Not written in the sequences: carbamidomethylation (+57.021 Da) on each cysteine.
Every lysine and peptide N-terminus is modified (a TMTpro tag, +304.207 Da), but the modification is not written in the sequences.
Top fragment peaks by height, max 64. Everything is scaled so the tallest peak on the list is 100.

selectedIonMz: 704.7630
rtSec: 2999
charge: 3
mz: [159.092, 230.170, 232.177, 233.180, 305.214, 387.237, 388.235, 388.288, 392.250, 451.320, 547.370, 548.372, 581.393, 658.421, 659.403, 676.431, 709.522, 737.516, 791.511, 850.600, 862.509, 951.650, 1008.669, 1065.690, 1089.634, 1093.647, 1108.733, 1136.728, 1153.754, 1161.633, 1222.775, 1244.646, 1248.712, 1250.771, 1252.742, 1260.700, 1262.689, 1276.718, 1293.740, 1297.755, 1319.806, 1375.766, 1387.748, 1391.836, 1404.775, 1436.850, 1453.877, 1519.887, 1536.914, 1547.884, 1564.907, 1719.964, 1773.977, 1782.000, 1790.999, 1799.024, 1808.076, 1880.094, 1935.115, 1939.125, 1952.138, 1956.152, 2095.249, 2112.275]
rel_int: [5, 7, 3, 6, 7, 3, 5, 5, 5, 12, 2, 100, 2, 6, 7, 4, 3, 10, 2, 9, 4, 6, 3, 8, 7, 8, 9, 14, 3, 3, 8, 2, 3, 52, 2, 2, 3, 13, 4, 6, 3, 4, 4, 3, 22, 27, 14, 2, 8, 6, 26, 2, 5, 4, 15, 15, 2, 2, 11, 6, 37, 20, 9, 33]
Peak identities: 159.092 (W immonium), 305.214 (cleaved tag), 451.320 (y1), 548.372 (y2), 658.421 (y3-H2O), 659.403 (y3-NH3), 676.431 (y3), 709.522 (a1), 737.516 (b1), 850.600 (b2), 862.509 (y4), 951.650 (b3), 1008.669 (b4), 1065.690 (b5), 1108.733 (a6), 1136.728 (b6), 1161.633 (y8), 1222.775 (a7), 1250.771 (b7), 1262.689 (y9), 1375.766 (y10), 1436.850 (b8), 1536.914 (a9), 1547.884 (b9-NH3), 1564.907 (b9), 2112.275 (precursor)
Matches:
1. KLTGGANWQPK [high, 99%]
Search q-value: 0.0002 | Residues the ladder does not order: none

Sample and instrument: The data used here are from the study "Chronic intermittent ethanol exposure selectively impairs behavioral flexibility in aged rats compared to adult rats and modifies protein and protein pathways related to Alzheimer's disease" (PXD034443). The biological material was derived from Rattus norvegicus. Conditions of this sample: material: hippocampus; time: aged (70 weeks old at start); tmt mix: ethanol gavage and water gavage rats; fraction: 22. Peptides were generated by digestion with trypsin. MS/MS acquired on Q Exactive HF.